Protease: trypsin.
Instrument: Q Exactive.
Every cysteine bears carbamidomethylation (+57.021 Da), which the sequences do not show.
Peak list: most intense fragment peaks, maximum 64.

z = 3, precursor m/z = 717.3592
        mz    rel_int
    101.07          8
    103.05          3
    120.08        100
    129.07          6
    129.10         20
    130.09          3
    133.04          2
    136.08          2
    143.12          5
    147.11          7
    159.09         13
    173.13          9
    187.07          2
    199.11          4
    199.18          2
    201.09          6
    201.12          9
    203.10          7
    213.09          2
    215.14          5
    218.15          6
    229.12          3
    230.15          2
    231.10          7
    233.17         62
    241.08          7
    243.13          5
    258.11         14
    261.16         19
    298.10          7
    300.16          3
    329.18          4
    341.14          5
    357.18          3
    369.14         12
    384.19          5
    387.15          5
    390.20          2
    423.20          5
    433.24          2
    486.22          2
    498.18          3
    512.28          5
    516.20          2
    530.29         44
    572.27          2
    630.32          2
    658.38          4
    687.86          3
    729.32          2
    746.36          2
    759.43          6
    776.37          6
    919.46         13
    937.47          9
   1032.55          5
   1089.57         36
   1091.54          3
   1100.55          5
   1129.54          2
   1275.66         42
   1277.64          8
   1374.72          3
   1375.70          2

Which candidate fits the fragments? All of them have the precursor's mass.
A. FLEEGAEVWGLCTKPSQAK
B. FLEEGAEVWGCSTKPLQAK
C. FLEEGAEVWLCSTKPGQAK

Best fit: A
Matched b and y ions per candidate: 13 for A, 10 for B and 8 for C.

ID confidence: confident
Identified fragments:
y1 147.11
y2 218.15
y4 433.24
y5 530.29
y6 658.38
y7 759.43
y8 919.46
y9 1032.55
y10 1089.57
y12 1374.72
y12++ 687.86
b2 261.16
b3 390.20
y1-H2O 129.10
y1-NH3 130.09
y2-NH3 201.12
y3-NH3 329.18
y5-H2O 512.28
a2 233.17
GA internal 129.07
EG internal 187.07
AE internal 201.09
LE-CO internal 215.14
EV internal 229.12
TK internal 230.15
LE internal 243.13
EGA internal 258.11
AEV internal 300.16
GAEV internal 357.18
PSQA internal 384.19
EEGA internal 387.15
imm. Q 101.07
imm. F 120.08
imm. C(cam) 133.04
imm. W 159.09